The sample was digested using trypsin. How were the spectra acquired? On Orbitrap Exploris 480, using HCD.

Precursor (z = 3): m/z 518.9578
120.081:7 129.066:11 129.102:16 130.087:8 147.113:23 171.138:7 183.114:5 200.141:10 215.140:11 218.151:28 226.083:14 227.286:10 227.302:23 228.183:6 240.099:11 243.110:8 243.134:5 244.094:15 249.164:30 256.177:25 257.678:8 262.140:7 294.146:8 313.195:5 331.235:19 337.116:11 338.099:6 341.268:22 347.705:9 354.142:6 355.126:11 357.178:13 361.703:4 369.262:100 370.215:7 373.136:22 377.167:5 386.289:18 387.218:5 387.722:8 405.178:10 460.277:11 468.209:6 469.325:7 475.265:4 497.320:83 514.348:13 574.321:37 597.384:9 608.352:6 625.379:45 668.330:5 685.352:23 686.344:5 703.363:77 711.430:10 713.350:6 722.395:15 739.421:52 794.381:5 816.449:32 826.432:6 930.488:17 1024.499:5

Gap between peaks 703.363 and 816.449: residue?
The gap equals 113.086 and corresponds to leucine or isoleucine (L/I), which has a residue mass of 113.084.

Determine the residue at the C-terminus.
The residue is lysine (K).

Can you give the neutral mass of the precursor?
The calculation (m/z − 1.00728) × 3 returns 1553.852 Da.

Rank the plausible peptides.
RVIQQNIENELAK (confident)

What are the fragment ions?
147.113	y1 +K
218.151	y2 +A
331.235	y3 +L
460.277	y4 +E
574.321	y5 +N
703.363	y6 +E
816.449	y7 +I
930.488	y8 +N
256.177	b2 +RV
369.262	b3 +I
497.320	b4 +Q
249.164	b4²⁺
625.379	b5 +Q
313.195	b5²⁺
739.421	b6 +N
370.215	b6²⁺
129.102	y1-H2O
130.087	y1-NH3
200.141	y2-H2O
685.352	y6-H2O
608.352	b5-NH3
722.395	b6-NH3
361.703	b6-NH3²⁺
228.183	a2
341.268	a3
469.325	a4
597.384	a5
711.430	a6
215.140	internal IE-CO
226.083	internal EN-H2O
243.110	internal QN
243.134	internal IE
244.094	internal EN
355.126	internal ENE-H2O
357.178	internal NIE
373.136	internal ENE

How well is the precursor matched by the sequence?
That is an error of -0.6 ppm, since the calculated m/z is 518.9581.

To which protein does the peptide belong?
Chaperone protein ClpB3, chloroplastic (CLPB3, Q9LF37), residues 903 to 915; it is shared, with other genes numbering 1.